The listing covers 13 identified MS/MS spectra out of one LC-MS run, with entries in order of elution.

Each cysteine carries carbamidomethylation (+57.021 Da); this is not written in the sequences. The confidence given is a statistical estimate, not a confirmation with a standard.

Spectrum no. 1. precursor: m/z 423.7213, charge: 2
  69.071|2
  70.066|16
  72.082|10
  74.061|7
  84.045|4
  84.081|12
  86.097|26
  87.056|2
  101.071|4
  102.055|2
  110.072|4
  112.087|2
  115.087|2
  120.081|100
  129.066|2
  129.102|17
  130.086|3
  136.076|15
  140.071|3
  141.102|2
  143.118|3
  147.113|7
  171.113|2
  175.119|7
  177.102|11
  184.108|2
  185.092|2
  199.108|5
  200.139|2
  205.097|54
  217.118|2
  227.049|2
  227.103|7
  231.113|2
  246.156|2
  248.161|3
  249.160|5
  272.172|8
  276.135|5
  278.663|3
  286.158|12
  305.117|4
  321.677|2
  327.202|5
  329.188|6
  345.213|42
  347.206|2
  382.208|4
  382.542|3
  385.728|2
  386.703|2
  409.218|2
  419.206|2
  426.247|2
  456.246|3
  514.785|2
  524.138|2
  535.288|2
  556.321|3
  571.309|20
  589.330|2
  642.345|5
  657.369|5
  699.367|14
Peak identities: {"imm(P)": 70.066, "imm(T)": 74.061, "imm(E-H2O)": 84.045, "imm(K-NH3)": 84.081, "internal GA-CO": 101.071, "imm(E)": 102.055, "imm(F)": 120.081, "internal GA": 129.066, "y1-H2O": 129.102, "y1-NH3": 130.086, "y1": 147.113, "internal PT-CO": 171.113, "a2": 177.102, "internal PT": 199.108, "b2": 205.097, "internal PE": 227.103, "y2": 248.161, "b3": 276.135, "y5(2+)": 286.158, "y6(2+)": 321.677, "y3-H2O": 327.202, "y3": 345.213, "y4-H2O": 456.246, "y5": 571.309, "y6": 642.345, "y7": 699.367}
Best match: FGAPEPTK (0.99)
Precursor mass error: -0.3 ppm

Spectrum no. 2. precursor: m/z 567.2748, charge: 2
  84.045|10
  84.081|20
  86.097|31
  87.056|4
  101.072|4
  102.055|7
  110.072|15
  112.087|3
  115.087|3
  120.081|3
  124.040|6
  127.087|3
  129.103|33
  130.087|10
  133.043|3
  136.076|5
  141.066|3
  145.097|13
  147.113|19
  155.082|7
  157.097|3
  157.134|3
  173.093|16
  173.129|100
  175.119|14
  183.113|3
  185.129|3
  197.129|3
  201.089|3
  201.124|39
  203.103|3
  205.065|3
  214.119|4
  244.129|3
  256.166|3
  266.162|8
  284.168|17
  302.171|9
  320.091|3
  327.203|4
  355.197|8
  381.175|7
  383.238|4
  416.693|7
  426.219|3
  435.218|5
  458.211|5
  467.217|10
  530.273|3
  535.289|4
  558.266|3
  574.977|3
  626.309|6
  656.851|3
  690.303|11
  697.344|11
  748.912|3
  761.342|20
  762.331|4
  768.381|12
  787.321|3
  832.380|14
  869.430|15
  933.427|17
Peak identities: {"imm(K-NH3)": 84.081, "imm(L/I)": 86.097, "imm(H)": 110.072, "y1-H2O": 129.103, "y1-NH3": 130.087, "imm(C(cam))": 133.043, "internal TA-CO": 145.097, "y1": 147.113, "internal TA-H2O": 155.082, "internal TA": 173.093, "a2": 173.129, "b2-H2O": 183.113, "b2": 201.124, "internal TAA": 244.129, "y2-H2O": 266.162, "y2": 284.168, "b3": 302.171, "b4-H2O": 355.197, "y6(2+)": 381.175, "y3": 383.238, "y7(2+)": 416.693, "y8-CH4SO(2+)": 435.218, "y8-H2O(2+)": 458.211, "y8(2+)": 467.217, "y4": 530.273, "precursor-H2O(2+)": 558.266, "y5-CH4SO": 626.309, "y5": 690.303, "y6-CH4SO": 697.344, "y6": 761.342, "y7-CH4SO": 768.381, "y7": 832.380, "y8-CH4SO": 869.430, "y8": 933.427}
Best match: SLTAACM[+15.9949]VHK (0.99)
Precursor mass error: -1.6 ppm | Protein's organism: Moorella thermoacetica

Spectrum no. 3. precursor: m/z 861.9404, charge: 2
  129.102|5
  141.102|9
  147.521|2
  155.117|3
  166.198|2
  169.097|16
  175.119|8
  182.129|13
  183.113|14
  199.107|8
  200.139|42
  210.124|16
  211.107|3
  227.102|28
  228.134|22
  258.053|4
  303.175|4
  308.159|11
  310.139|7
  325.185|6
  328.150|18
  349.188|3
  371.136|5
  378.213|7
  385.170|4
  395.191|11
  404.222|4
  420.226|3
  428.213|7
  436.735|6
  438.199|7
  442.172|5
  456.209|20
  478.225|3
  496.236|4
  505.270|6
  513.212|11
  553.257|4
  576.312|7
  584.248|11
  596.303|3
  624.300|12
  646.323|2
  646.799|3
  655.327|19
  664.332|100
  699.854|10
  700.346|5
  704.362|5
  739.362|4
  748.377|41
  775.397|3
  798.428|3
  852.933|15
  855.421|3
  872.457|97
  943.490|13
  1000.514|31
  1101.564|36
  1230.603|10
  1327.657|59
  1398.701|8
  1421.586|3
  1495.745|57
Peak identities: {"internal PA-CO": 141.102, "internal PA": 169.097, "y1": 175.119, "internal PE-CO": 199.107, "a2": 200.139, "b2-H2O": 210.124, "b2-NH3": 211.107, "internal PE": 227.102, "b2": 228.134, "b3-NH3": 308.159, "internal PET-H2O": 310.139, "b3": 325.185, "internal PET": 328.150, "b4-H2O": 378.213, "internal PETG": 385.170, "internal PAPE": 395.191, "y4": 404.222, "y9-NH3(2+)": 428.213, "y9(2+)": 436.735, "internal PETGA": 456.209, "internal PAPET": 496.236, "y5": 505.270, "internal PAPETG": 553.257, "y6": 576.312, "y14-H2O(2+)": 655.327, "y14(2+)": 664.332, "y15(2+)": 699.854, "y7": 704.362, "y16-H2O(2+)": 739.362, "y16(2+)": 748.377, "y8": 775.397, "precursor-H2O(2+)": 852.933, "y9-NH3": 855.421, "y9": 872.457, "y10": 943.490, "y11": 1000.514, "y12": 1101.564, "y13": 1230.603, "y14": 1327.657, "y15": 1398.701, "y16": 1495.745}
Best match: QVPAPETGAPAQATGATR (0.99)
Precursor mass error: -2.0 ppm

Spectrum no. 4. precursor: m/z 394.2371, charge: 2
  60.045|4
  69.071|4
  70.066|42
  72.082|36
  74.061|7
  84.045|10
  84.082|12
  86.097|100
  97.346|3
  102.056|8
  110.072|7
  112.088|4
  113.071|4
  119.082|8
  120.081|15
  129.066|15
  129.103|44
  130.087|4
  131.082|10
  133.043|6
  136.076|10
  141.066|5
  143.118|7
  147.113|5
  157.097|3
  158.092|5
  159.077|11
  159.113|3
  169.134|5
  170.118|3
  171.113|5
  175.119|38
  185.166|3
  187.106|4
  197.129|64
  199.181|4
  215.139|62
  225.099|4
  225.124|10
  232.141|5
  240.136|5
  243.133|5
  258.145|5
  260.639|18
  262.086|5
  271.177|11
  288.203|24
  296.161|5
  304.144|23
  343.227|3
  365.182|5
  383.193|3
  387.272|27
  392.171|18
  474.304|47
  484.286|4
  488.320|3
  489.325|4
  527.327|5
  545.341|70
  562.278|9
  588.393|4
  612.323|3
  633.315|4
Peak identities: {"imm(S)": 60.045, "imm(V)": 72.082, "imm(E-H2O)": 84.045, "imm(L/I)": 86.097, "a1": 102.056, "imm(R-NH3)": 112.088, "internal AS-CO": 131.082, "internal AS-H2O": 141.066, "y1-NH3": 158.092, "internal AS": 159.077, "y1": 175.119, "a2": 215.139, "b2-H2O": 225.124, "internal ASV-H2O": 240.136, "b2": 243.133, "internal ASV": 258.145, "y2-NH3": 271.177, "y2": 288.203, "b3-H2O": 296.161, "b4-H2O": 383.193, "y3": 387.272, "y4": 474.304, "y5-H2O": 527.327, "y5": 545.341}
Best match: EIASVIR (0.99)
Precursor mass error: -0.4 ppm

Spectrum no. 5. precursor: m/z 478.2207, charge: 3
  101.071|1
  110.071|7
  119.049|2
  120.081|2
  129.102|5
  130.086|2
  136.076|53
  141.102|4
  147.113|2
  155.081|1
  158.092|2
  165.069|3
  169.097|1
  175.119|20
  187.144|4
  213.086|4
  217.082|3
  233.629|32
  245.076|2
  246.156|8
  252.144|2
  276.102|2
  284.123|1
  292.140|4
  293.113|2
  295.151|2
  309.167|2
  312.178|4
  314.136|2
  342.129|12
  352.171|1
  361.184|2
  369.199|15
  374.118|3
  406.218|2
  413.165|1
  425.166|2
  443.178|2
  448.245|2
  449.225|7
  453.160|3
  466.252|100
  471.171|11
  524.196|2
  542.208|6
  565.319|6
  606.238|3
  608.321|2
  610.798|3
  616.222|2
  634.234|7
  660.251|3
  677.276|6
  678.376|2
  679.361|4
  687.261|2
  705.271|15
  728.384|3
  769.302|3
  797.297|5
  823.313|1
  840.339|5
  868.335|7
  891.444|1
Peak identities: {"imm(H)": 110.071, "imm(Y)": 136.076, "a2": 141.102, "internal PG": 155.081, "y1-NH3": 158.092, "b2": 169.097, "y1": 175.119, "internal PD": 213.086, "internal DE-CO": 217.082, "y4(2+)": 233.629, "internal DE": 245.076, "b3": 284.123, "internal PGH": 292.140, "internal EY": 293.113, "y2-NH3": 295.151, "y2": 312.178, "internal PDE": 342.129, "y3-NH3": 352.171, "y3": 369.199, "internal DEE": 374.118, "b4": 413.165, "y4-NH3": 449.225, "y4": 466.252, "internal PDEE": 471.171, "b5-H2O": 524.196, "b5": 542.208, "y5": 565.319, "internal PDEEY": 634.234, "a6": 677.276, "b6-H2O": 687.261, "b6": 705.271, "y6": 728.384, "internal PDEEYY": 797.297, "a7": 840.339, "b7": 868.335, "y7": 891.444}
Best match: APDEEYYVPGHR (0.99)
Precursor mass error: -1.1 ppm | Protein's organism: Moorella thermoacetica

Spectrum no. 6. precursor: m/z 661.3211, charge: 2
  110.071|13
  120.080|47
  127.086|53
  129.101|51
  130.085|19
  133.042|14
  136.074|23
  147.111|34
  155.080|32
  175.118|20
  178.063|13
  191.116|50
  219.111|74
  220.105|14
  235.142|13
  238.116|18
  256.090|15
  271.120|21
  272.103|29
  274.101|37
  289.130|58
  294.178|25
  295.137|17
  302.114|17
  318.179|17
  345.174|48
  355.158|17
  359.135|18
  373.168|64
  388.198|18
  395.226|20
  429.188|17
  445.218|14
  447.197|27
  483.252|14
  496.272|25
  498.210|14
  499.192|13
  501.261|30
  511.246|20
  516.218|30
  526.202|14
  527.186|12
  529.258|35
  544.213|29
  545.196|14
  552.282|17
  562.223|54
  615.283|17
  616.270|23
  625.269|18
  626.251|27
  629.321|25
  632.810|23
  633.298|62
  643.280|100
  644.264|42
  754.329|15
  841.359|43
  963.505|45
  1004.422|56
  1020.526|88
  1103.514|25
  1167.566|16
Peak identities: {"imm(F)": 120.080, "a2": 127.086, "y1-H2O": 129.101, "y1-NH3": 130.085, "y1": 147.111, "b2": 155.080, "b3-CH4SO": 238.116, "y2": 294.178, "b4-CH4SO": 295.137, "b3": 302.114, "internal PEQ": 355.158, "b4": 359.135, "y3": 395.226, "y4": 496.272, "precursor-CH4SO(2+)": 629.321, "y11(2+)": 632.810, "y8": 963.505, "y9": 1020.526, "y10": 1167.566}
Best match: GPM[+15.9949]GPEQLTTFK (0.90)
Precursor mass error: -8.1 ppm

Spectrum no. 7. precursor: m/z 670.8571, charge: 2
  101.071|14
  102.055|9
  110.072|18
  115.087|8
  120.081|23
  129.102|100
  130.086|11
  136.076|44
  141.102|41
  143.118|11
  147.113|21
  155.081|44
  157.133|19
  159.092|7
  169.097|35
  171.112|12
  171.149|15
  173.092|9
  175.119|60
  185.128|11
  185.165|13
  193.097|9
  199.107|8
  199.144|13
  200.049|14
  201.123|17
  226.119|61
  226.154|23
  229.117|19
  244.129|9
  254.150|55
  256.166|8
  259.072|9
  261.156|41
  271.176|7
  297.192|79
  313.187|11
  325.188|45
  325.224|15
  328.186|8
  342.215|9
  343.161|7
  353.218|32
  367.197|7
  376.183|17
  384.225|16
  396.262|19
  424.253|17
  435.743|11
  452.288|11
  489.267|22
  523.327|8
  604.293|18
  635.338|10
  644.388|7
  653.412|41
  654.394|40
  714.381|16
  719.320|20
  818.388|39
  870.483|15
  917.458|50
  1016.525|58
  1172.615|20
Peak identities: {"y1-H2O": 129.102, "y1-NH3": 130.086, "a2": 141.102, "y1": 147.113, "b2": 169.097, "b3": 226.119, "y2-NH3": 244.129, "internal PGV": 254.150, "internal GVV": 256.166, "y2": 261.156, "a4": 297.192, "b4": 325.188, "internal LDN": 343.161, "internal PGVV": 353.218, "y3": 376.183, "a5": 396.262, "b5": 424.253, "internal PGVVV": 452.288, "y4": 489.267, "b6": 523.327, "y5": 604.293, "y12(2+)": 635.338, "y6": 719.320, "y7": 818.388, "y8": 917.458, "y9": 1016.525, "y11": 1172.615}
Best match: APGVVVVDDLDNK (0.99)
Precursor mass error: +1.0 ppm

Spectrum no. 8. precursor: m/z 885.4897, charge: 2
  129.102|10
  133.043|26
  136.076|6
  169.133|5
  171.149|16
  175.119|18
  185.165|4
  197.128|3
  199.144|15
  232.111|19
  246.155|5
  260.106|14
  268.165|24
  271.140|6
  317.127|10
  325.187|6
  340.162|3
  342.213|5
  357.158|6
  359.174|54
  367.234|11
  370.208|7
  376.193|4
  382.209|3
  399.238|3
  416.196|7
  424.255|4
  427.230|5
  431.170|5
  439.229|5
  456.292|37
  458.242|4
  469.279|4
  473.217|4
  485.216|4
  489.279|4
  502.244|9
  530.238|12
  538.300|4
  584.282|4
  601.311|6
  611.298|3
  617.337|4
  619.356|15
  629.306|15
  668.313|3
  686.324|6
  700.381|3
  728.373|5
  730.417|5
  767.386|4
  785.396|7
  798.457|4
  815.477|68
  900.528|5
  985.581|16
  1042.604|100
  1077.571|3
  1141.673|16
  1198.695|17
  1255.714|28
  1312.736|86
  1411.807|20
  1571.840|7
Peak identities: {"imm(C(cam))": 133.043, "imm(Y)": 136.076, "internal PV-CO": 169.133, "a2": 171.149, "y1": 175.119, "internal PV": 197.128, "b2": 199.144, "internal VC-CO": 232.111, "y2": 246.155, "internal VC": 260.106, "internal VAP": 268.165, "internal VGGG": 271.140, "internal CVG": 317.127, "internal GVAP": 325.187, "y3-NH3": 342.213, "b3": 359.174, "internal VAPV": 367.234, "internal VCVG": 416.196, "y4": 456.292, "b4": 458.242, "a7": 601.311, "b7-H2O": 611.298, "y5": 619.356, "b7": 629.306, "a8": 700.381, "b8": 728.373, "b9-H2O": 767.386, "b9": 785.396, "y7-NH3": 798.457, "y7": 815.477, "y9": 985.581, "y10": 1042.604, "y11": 1141.673, "y12": 1198.695, "y13": 1255.714, "y14": 1312.736, "y15": 1411.807, "y16": 1571.840}
Best match: VVCVGGGVGVAPVYPIAR (0.99)
Precursor mass error: -0.5 ppm

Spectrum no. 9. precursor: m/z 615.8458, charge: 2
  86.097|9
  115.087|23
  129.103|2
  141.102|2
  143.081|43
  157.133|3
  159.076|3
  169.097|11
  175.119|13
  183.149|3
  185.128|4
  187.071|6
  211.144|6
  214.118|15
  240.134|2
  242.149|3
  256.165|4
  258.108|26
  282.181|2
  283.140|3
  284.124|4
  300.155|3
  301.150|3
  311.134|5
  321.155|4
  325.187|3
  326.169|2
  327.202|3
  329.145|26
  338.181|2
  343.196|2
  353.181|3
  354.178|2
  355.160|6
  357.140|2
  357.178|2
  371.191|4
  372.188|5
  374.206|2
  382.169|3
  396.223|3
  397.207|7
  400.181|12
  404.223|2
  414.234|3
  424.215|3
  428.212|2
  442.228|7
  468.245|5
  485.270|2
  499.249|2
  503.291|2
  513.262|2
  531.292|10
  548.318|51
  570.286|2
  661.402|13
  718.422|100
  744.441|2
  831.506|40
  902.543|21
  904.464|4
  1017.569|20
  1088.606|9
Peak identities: {"imm(L/I)": 86.097, "a2": 115.087, "b2": 143.081, "internal AL-CO": 157.133, "internal AD-CO": 159.076, "y1": 175.119, "internal LP-CO": 183.149, "internal AL": 185.128, "internal AD": 187.071, "internal LP": 211.144, "b3": 214.118, "internal ALG": 242.149, "internal AAD": 258.108, "internal DAL": 300.155, "a4": 301.150, "b4-H2O": 311.134, "y2-NH3": 321.155, "b4": 329.145, "y2": 338.181, "internal DALG": 357.178, "internal ADAL": 371.191, "a5": 372.188, "internal PLY": 374.206, "b5-H2O": 382.169, "b5": 400.181, "a6": 485.270, "b6": 513.262, "y4-NH3": 531.292, "y4": 548.318, "b7": 570.286, "y5": 661.402, "y6": 718.422, "y7": 831.506, "y8": 902.543, "y9": 1017.569, "y10": 1088.606}
Best match: AAADALGLPLYR (0.99)
Precursor mass error: +0.2 ppm

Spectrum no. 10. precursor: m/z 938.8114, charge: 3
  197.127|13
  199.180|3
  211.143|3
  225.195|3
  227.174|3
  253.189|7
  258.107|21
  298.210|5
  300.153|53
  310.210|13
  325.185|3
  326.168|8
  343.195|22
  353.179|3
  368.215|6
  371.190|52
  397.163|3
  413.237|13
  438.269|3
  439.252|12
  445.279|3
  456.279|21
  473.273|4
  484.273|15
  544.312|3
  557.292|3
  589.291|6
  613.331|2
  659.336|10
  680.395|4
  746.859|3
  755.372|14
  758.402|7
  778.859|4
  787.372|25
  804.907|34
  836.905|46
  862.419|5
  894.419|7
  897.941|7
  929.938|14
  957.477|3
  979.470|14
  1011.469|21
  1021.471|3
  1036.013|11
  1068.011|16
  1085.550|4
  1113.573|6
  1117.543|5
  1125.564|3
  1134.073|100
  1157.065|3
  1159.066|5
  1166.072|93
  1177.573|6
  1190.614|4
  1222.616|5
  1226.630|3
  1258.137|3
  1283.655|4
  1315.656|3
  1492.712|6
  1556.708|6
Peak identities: {"internal PV": 197.127, "internal LP": 211.143, "internal ADA": 258.107, "b3": 300.153, "internal LPV": 310.210, "a4": 343.195, "b4-H2O": 353.179, "b4": 371.190, "a5": 456.279, "internal PVLY": 473.273, "b5": 484.273, "internal PVLYA": 544.312, "y8-CH4SO(2+)": 557.292, "y8(2+)": 589.291, "internal PVLYAD": 659.336, "b7": 680.395, "y12-CH4SO(2+)": 755.372, "y12-NH3(2+)": 778.859, "y12(2+)": 787.372, "y13-CH4SO(2+)": 804.907, "y13(2+)": 836.905, "y14-CH4SO(2+)": 862.419, "y14(2+)": 894.419, "y15-CH4SO(2+)": 897.941, "y15(2+)": 929.938, "y7-CH4SO": 957.477, "y16-CH4SO(2+)": 979.470, "y16(2+)": 1011.469, "y7": 1021.471, "y17-CH4SO(2+)": 1036.013, "y17(2+)": 1068.011, "y18-CH4SO(2+)": 1085.550, "y8-CH4SO": 1113.573, "y18(2+)": 1117.543, "y19-CH4SO(2+)": 1134.073, "y19-H2O(2+)": 1157.065, "y19(2+)": 1166.072, "y8": 1177.573, "y20-CH4SO(2+)": 1190.614, "y20(2+)": 1222.616, "y21(2+)": 1258.137, "y12-NH3": 1556.708}
Best match: LADALPVLYADVPPSDRPLYYM[+15.9949]YR (0.99)
Precursor mass error: +0.9 ppm

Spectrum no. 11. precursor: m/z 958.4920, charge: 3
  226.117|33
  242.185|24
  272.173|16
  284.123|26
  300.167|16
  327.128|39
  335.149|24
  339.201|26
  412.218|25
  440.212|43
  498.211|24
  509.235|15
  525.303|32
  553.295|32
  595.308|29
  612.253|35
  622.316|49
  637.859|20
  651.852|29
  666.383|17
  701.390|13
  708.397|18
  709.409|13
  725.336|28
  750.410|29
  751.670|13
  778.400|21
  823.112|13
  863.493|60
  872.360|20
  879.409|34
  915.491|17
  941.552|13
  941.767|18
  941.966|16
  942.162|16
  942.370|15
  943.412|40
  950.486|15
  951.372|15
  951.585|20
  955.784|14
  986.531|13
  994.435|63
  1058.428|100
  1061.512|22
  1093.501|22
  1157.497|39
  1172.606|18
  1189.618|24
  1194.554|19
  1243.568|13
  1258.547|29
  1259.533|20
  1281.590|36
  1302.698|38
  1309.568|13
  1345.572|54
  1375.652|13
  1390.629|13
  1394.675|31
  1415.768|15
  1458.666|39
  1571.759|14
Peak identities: {"internal PQ": 226.117, "b2": 242.185, "internal PAD": 284.123, "internal PDN": 327.128, "y2": 335.149, "internal PQI": 339.201, "internal KPAD": 412.218, "internal IPDN": 440.212, "y3": 498.211, "internal PADPQ": 509.235, "b5": 525.303, "internal PDNII": 553.295, "b11(2+)": 595.308, "y4": 612.253, "internal PADPQI": 622.316, "b12(2+)": 651.852, "internal PDNIIL": 666.383, "b13(2+)": 708.397, "y5": 725.336, "b7": 750.410, "b8": 863.493, "y6": 872.360, "y7-CH4SO": 879.409, "y7": 943.412, "y8-CH4SO": 994.435, "y8": 1058.428, "y9-CH4SO": 1093.501, "y9": 1157.497, "b11-NH3": 1172.606, "b11": 1189.618, "y10-CH4SO": 1194.554, "y10": 1258.547, "y11-CH4SO": 1281.590, "b12": 1302.698, "y11": 1345.572, "b13": 1415.768, "y12": 1458.666, "y13": 1571.759}
Best match: LKPADPQIPDNIILSTVDAM[+15.9949]LNYCR (0.99)
Precursor mass error: +2.7 ppm | Protein's organism: Moorella thermoacetica

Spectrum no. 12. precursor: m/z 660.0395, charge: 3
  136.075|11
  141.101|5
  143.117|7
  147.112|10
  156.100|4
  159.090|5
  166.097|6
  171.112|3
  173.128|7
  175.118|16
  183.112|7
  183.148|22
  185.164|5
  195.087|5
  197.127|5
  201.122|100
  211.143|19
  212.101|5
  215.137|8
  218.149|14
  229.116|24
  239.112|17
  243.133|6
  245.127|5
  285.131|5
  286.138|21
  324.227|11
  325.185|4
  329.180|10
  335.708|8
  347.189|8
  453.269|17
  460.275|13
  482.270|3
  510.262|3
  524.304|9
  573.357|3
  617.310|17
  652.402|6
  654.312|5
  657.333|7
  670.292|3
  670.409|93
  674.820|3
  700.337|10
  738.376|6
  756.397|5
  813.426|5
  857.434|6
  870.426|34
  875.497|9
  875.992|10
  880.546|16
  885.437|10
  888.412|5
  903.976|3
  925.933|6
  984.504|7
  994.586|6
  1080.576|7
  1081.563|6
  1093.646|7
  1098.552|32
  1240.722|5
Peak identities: {"internal LG-CO": 143.117, "y1": 147.112, "internal LG": 171.112, "internal PL-CO": 183.148, "internal LT-H2O": 197.127, "a2": 201.122, "internal PL": 211.143, "internal NP": 212.101, "internal LT": 215.137, "y2": 218.149, "b2": 229.116, "internal TH": 239.112, "internal LE": 243.133, "internal HF": 285.131, "b3": 286.138, "internal LPL": 324.227, "internal NPL": 325.185, "y3-H2O": 329.180, "y6(2+)": 335.708, "y3": 347.189, "internal PLLE": 453.269, "y4": 460.275, "internal PLLEA": 524.304, "y5": 573.357, "y6-H2O": 652.402, "y6": 670.409, "b7": 738.376, "y16(2+)": 875.497, "y16(2+) M+1": 875.992, "y8": 880.546, "b8": 885.437, "b9": 984.504, "y9": 994.586, "y10": 1093.646, "b10": 1098.552, "y11": 1240.722}
Best match: DLGLTTHFVNPLPLLEAK (0.99)
Precursor mass error: +1.6 ppm

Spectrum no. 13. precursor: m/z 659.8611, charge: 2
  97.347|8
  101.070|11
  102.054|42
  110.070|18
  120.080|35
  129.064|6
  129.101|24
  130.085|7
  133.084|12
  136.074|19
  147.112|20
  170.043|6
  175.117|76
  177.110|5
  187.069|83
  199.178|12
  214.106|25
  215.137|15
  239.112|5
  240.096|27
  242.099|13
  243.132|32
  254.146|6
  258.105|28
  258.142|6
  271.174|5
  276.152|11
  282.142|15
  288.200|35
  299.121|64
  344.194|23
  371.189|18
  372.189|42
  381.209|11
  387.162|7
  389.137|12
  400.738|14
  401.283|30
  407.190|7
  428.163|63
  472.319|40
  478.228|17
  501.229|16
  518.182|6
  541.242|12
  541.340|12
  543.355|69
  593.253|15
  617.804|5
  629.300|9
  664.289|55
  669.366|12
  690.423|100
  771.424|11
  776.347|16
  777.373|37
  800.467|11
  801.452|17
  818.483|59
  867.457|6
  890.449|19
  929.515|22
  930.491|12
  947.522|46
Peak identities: {"imm(Q)": 101.070, "imm(E)": 102.054, "imm(F)": 120.080, "y1": 175.117, "internal IE-CO": 215.137, "internal EQ-H2O": 240.096, "internal IE": 243.132, "internal EQ": 258.105, "y2-NH3": 271.174, "y2": 288.200, "a3": 344.194, "internal IEQ": 371.189, "b3": 372.189, "y3": 401.283, "y4": 472.319, "b4": 501.229, "y5": 543.355, "y6": 690.423, "b6": 776.347, "y7-NH3": 801.452, "y7": 818.483, "y8-H2O": 929.515, "y8-NH3": 930.491, "y8": 947.522}
Best match: [-17.0265]-QFIEQFAALLR (0.99)
Precursor mass error: -0.4 ppm

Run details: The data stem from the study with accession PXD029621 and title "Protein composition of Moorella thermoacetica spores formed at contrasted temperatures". The material is from Moorella thermoacetica ATCC 39073. The study asks how sporulation temperature affects the structure and protein composition of Moorella thermoacetica spores. Spores were produced at the optimal (55 °C) or low-limit (45 °C) temperature, and total spore protein extracts were compared by label-free shotgun proteomics on three biological replicates per temperature. Spores lysed by bead beating, proteins given a short SDS-PAGE migration and in-gel trypsin digestion; nanoLC C18 75-min gradient on a Q Exactive Plus, data-dependent HCD, label-free spectral counting. Conditions of this sample: strain: ATCC 39073; material: spores; treatment: sporulation at 55 °C; medium: meat liver agar; extract: total spore protein extract. Enzyme used for proteolysis: trypsin. Acquired on Exactive Plus with HCD.